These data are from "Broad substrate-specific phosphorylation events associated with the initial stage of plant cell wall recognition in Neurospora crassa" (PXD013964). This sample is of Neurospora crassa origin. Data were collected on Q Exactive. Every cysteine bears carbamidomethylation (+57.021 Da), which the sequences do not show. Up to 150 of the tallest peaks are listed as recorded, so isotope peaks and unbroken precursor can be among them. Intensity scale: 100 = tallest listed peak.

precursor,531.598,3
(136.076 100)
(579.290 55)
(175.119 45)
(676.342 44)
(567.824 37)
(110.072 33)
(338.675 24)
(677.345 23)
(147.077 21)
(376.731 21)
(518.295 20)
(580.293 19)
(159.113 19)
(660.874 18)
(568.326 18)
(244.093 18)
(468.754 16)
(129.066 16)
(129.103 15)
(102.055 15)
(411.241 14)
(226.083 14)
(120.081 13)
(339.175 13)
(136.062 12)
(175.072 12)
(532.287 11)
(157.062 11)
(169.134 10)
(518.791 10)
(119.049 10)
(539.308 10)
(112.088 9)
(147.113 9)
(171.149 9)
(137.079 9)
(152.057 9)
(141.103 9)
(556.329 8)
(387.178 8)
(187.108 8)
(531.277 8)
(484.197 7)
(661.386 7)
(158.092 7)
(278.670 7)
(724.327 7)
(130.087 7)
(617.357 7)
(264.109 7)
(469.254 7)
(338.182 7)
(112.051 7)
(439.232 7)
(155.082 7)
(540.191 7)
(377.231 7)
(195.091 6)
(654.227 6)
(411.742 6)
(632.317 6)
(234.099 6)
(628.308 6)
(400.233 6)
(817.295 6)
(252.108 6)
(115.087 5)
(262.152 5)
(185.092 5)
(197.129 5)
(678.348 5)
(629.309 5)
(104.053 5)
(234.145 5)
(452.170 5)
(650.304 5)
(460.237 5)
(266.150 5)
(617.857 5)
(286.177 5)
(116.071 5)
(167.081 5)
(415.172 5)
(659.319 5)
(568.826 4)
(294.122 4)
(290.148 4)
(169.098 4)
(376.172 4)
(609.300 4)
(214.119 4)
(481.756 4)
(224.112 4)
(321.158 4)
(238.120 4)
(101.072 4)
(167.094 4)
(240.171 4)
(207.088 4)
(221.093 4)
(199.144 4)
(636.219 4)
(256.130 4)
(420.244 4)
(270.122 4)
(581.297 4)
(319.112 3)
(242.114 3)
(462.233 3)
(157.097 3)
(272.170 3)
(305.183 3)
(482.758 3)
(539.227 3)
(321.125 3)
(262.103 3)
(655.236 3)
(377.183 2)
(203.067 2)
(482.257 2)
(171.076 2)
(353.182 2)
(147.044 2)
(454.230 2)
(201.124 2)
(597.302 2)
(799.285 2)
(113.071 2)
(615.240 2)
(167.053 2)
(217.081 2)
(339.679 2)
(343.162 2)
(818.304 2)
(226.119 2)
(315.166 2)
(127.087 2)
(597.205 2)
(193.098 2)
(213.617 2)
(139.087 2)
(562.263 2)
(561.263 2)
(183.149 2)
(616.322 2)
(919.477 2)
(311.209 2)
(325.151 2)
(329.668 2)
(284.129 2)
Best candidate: SSSVVVDS[Phospho]PVPQRR 99%
Mods: phosphorylation on S8
Elemental formula: C63H110N21O25P
Neutral mass: 1591.772 Da
Peak labels: 101.072 is Imm-Q; 112.088 is Imm-R-NH3; 147.077 is a2; 157.062 is b2-H2O; 158.092 is y1-NH3; 175.072 is b2; 175.119 is y1; 244.093 is b3-H2O; 262.103 is b3; 278.670 is y4 2+; 286.177 is int SVV; 343.162 is b4-H2O; 376.731 is y6 2+; 377.231 is y6 2+ M+1; 411.241 is y7-H3PO4 2+; 411.742 is y7-H3PO4 2+ M+1; 460.237 is b5; 468.754 is y8-H3PO4 2+; 469.254 is y8-H3PO4 2+ M+1; 518.295 is y9-H3PO4 2+; 518.791 is y9-H3PO4 2+ M+1; 539.308 is y4-NH3; 556.329 is y4; 567.824 is y10-H3PO4 2+; 568.326 is y10-H3PO4 2+ M+1; 568.826 is y10-H3PO4 2+ M+2; 617.357 is y11-H3PO4 2+; 617.857 is y11-H3PO4 2+ M+1